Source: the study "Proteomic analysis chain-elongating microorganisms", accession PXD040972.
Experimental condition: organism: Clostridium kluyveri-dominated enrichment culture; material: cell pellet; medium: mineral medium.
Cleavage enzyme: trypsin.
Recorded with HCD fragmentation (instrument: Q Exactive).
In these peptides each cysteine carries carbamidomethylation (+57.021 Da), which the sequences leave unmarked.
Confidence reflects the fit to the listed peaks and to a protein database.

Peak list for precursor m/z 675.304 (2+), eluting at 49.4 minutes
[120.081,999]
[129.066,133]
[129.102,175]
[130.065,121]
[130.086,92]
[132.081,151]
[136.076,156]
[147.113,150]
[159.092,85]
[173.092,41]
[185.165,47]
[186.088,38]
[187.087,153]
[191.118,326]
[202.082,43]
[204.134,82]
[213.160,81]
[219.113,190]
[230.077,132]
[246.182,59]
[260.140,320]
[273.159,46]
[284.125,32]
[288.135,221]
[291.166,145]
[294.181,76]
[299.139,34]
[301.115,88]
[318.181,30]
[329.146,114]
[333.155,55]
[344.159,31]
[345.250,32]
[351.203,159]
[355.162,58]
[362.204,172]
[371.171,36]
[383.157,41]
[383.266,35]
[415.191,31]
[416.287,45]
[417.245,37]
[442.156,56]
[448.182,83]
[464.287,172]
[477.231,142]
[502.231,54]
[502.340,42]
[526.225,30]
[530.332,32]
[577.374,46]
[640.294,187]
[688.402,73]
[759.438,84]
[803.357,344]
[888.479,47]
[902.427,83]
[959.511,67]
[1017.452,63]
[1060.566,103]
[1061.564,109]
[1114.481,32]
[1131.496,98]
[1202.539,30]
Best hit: FANDVYYDASGK, probability 0.99
Theoretical neutral mass: 1348.5935 Da
Matched intensity: 57%
Bonds covered: 11 of 11
Precursor neutral mass: 1348.593 Da
Peak identities: y1 147.113, y2 204.134, y3 291.166, y4 362.204, y5 477.231, y6 640.294, y7 803.357, y8 902.427, y9 1017.452, y10 1131.496, y11 1202.539, b2 219.113, b3 333.155, b4 448.182, y1-H2O 129.102, y1-NH3 130.086, y3-H2O 273.159, a2 191.118, internal-AN 186.088, internal-ND-CO 202.082, internal-ND 230.077, internal-AND 301.115, internal-NDV 329.146, F immonium 120.081, Y immonium 136.076
Probably co-isolated: TWTAEAGTNAVVK, 2+, precursor 674.35. Ions: y2 246.182, b2 288.135, y3 345.250, y4 416.287, y5 530.332, y7 688.402, y8 759.438, y9 888.479, y10 959.511, y11 1060.566